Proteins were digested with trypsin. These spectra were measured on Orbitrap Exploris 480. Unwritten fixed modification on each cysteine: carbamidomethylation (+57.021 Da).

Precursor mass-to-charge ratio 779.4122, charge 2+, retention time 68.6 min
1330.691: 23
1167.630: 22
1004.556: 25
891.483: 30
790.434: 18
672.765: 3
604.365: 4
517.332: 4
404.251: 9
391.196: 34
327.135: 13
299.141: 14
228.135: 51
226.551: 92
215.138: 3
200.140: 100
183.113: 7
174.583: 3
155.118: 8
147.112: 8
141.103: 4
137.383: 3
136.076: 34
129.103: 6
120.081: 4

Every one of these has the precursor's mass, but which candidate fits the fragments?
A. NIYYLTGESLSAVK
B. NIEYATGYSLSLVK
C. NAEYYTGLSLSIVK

Select A (NIYYLTGESLSAVK). In terms of matched b and y ions, the counts are 11 for A, 3 for B and 1 for C.

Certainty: 0.99
Peak annotations:
200.140  a2
228.135  b2
391.196  b3
136.076  Y immonium
891.483  y9
1004.556  y10
1330.691  y12
1167.630  y11
790.434  y8
299.141  internal-YY-CO
327.135  internal-YY
404.251  y4
147.112  y1
129.103  y1-H2O
517.332  y5
604.365  y6
215.138  internal-LT